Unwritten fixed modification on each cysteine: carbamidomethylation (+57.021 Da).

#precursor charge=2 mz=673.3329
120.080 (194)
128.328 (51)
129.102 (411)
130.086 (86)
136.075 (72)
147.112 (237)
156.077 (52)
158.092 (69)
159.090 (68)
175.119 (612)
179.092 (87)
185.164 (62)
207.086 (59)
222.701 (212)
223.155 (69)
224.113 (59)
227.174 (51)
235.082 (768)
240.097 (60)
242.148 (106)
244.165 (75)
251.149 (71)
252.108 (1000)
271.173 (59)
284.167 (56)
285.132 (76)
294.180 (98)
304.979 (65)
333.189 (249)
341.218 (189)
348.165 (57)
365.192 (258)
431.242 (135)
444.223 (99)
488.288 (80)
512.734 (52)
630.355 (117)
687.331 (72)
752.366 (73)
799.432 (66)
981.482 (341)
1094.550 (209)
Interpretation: NHLTQFSSHFK (0.99)
Modifications: none
Molecular formula: C61H88N18O17
From protein: Glycogen debranching enzyme (Agl, F8VPN4)
Residues: 865-875
Neutral mass: 1344.651 Da
Order not fixed by the main ion series: N1-H2, T4-Q5, F6-S8
Assigned peaks: b2 at 252.108; b2-NH3 at 235.082; y1-H2O at 129.102; y8 at 981.482; b3 at 365.192; y1 at 147.112; y9 at 1094.550; imm F at 120.080; y3 at 431.242; y2 at 294.180; y1-NH3 at 130.086; internal-HF at 285.132; y6 at 752.366; internal-HL at 251.149; internal-HL-CO at 223.155; a2 at 224.113; b3-NH3 at 348.165

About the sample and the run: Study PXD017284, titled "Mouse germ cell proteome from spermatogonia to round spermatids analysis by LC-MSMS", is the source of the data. The sample was taken from Mus musculus. Proteins were cut into peptides with trypsin. Precursors were fragmented using HCD; instrument: Q Exactive HF.